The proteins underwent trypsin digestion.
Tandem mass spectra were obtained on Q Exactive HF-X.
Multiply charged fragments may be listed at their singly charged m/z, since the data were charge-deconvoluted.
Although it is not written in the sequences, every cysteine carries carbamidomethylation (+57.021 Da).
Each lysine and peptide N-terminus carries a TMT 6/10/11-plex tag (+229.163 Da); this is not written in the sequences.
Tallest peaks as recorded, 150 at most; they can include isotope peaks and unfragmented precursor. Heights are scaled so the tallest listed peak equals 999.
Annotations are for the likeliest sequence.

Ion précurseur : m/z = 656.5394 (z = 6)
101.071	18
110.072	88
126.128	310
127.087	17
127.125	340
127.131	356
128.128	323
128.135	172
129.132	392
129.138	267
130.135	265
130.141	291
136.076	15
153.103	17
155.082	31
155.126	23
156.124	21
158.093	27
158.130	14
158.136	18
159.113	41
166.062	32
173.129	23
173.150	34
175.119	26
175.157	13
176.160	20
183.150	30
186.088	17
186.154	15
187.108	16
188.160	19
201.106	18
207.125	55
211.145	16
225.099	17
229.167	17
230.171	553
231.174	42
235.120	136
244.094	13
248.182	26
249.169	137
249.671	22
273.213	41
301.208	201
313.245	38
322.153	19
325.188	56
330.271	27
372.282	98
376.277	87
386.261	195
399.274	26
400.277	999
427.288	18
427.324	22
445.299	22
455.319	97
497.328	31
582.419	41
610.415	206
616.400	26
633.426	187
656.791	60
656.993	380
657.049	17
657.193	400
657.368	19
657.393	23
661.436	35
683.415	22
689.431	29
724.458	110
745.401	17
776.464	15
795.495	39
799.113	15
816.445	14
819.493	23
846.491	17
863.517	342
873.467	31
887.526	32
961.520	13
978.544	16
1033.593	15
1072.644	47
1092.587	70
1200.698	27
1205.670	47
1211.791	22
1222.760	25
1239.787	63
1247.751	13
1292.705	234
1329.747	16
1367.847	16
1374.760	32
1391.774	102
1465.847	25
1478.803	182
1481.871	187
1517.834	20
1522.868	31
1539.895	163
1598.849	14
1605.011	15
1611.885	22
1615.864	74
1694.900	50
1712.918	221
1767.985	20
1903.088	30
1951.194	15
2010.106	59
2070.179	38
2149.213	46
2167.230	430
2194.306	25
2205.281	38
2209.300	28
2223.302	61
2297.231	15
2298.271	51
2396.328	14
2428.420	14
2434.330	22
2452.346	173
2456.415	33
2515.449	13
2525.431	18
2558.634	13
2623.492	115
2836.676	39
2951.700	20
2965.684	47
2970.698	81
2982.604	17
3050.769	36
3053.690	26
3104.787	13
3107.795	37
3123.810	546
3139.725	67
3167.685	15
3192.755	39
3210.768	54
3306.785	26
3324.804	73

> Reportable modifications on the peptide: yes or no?
No modifications to list.

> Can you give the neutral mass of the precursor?
3933.193 Da, which is the difference m/z − 1.00728 multiplied by 6.

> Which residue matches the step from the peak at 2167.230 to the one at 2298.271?
A difference of 131.041 is observed; it matches methionine (M), residue mass 131.040.

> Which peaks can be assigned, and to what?
y1 at 376.277 | y3 at 633.426 | y5 at 863.517 | y6 at 978.544 | y7 at 1092.587 | y8 at 1205.670 | y9 at 1292.705 | y10 at 1391.774 | y11 at 1478.803 | y12 at 1615.864 | y13 at 1712.918 | y14 at 2070.179 | y15 at 2167.230 | y16 at 2298.271 | y17^3+ at 799.113 | y18 at 2452.346 | y22 at 3139.725 | y23 at 3210.768 | y24 at 3324.804 | b1 at 301.208 | b2 at 400.277 | b3 at 497.328 | b4 at 610.415 | b5 at 724.458 | b6 at 795.495 | b8 at 1239.787 | b9 at 1367.847 | b11 at 1539.895 | b13 at 1767.985 | b17 at 2456.415 | y3-NH3 at 616.400 | y5-NH3 at 846.491 | y6-NH3 at 961.520 | y12-NH3 at 1598.849 | y13-H2O at 1694.900 | y15-H2O at 2149.213 | y18-H2O at 2434.330 | y21-H2O^2+ at 1517.834 | y23-H2O at 3192.755 | y24-H2O at 3306.785 | b8-NH3 at 1222.760 | b10-NH3 at 1465.847 | b11-NH3 at 1522.868 | b15-NH3 at 2205.281 | b18-H2O at 2525.431 | b23-H2O at 3053.690 | a1 at 273.213 | a2 at 372.282 | a4 at 582.419 | a8 at 1211.791 | a17 at 2428.420 | int. GP-CO at 127.087 | int. GP at 155.082 | int. NA-CO at 158.093 | int. SV-CO at 159.113 | int. PL-CO at 183.150 | int. NA at 186.088 | int. SV at 187.108 | int. PH-CO at 207.125 | int. PL at 211.145 | int. HS at 225.099 | int. PH at 235.120 | int. QD at 244.094 | int. PHS at 322.153 | int. PLN at 325.188 | int. SK-H2O at 427.288 | int. PK-CO at 427.324 | int. SK at 445.299 | int. PK at 455.319 | int. PMPK at 683.415 | int. PKPH at 689.431 | int. PKPHS at 776.464 | Q immonium at 101.071 | H immonium at 110.072 | tag ion at 230.171 | reporter at 126.128 | reporter at 127.125 | reporter at 127.131 | reporter at 128.128 | reporter at 128.135 | reporter at 129.132 | reporter at 129.138 | reporter at 130.135 | reporter at 130.141 | tag ion M+1 at 231.174

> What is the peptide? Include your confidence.
- AVPLNASKQDGPMPKPHSVSLNDTETRK [confident, 99%]

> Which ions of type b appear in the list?
b1, b2, b3, b4, b5, b6, b8, b9, b11, b13 and b17.

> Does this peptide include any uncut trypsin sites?
Missed sites: 2, after K8 and R27.

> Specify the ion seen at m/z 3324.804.
It is y24 at m/z 3324.804: the last 24 residues (NASKQDGPMPKPHSVSLNDTETRK), charge 1+.

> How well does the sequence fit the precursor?
m/z calculated: 656.5392. Resulting error: +0.3 ppm.